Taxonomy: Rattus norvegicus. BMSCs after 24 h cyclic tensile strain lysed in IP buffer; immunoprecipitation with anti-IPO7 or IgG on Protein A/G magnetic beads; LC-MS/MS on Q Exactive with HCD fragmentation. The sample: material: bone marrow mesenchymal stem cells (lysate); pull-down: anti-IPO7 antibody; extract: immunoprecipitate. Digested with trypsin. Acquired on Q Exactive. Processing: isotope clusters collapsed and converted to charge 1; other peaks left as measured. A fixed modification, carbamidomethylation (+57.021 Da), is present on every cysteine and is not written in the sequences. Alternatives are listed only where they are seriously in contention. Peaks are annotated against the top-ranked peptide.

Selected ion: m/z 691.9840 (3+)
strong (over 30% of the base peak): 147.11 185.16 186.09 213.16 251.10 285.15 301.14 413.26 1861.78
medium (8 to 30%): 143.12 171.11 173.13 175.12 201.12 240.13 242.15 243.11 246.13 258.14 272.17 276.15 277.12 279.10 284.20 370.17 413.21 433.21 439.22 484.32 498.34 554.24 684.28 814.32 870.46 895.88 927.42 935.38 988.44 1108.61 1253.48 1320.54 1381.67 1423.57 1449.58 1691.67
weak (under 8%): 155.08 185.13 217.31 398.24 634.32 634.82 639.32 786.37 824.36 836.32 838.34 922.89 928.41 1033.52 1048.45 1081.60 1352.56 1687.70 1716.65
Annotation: y1 +K = 147.11, y2 +E = 276.15, y3 +Y = 439.22, y4 +D = 554.24, y6 +ME = 814.32, y10 = 1320.54, y11 +E = 1449.58, y13 +NQ = 1691.67, y14++ +V = 895.88, y15 +A = 1861.78, b2 +VL = 213.16, b3 +A = 284.20, y2-H2O = 258.14, a2 = 185.16, internal AVN = 285.15, internal LAVN = 398.24, internal AVNQ = 413.21
Putative peptide: VLAVNQENEQLMEDYEK, carrying a sodium ion in place of a proton (+21.982 Da) at an undetermined site
Probability: 0.90
Neutral mass: 2072.930 Da